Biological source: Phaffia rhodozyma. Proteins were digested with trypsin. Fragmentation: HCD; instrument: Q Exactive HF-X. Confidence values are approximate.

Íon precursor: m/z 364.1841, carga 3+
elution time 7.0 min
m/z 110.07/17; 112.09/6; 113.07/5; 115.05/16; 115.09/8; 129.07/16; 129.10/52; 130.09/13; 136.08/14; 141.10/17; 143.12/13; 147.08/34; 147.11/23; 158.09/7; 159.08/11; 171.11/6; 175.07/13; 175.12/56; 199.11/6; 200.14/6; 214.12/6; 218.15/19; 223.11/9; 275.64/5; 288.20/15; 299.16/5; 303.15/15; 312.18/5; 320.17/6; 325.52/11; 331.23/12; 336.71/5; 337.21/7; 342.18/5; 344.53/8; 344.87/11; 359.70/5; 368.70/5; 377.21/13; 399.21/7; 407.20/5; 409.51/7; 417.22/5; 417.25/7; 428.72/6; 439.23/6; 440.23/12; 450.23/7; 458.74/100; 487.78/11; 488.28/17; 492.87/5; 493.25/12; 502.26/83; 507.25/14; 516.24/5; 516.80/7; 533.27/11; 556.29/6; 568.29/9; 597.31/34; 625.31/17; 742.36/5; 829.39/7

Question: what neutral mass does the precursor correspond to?
1089.530 Da, i.e. (m/z − 1.00728) × 3.

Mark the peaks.
175.12 y1; 312.18 y2; 399.21 y3; 597.31 y5; 299.16 y5++; 377.21 y6++; 458.74 y7++; 502.26 y8++; 175.07 b2; 158.09 y1-NH3; 368.70 y6-NH3++; 450.23 y7-NH3++; 493.25 y8-H2O++; 147.08 a2; 171.11 PT-CO internal; 199.11 PT internal; 320.17 YR internal; 407.20 SYR internal; 110.07 Imm-H; 112.09 Imm-R-NH3; 136.08 Imm-Y

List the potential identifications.
SSYRPTSHR (very high, 99%)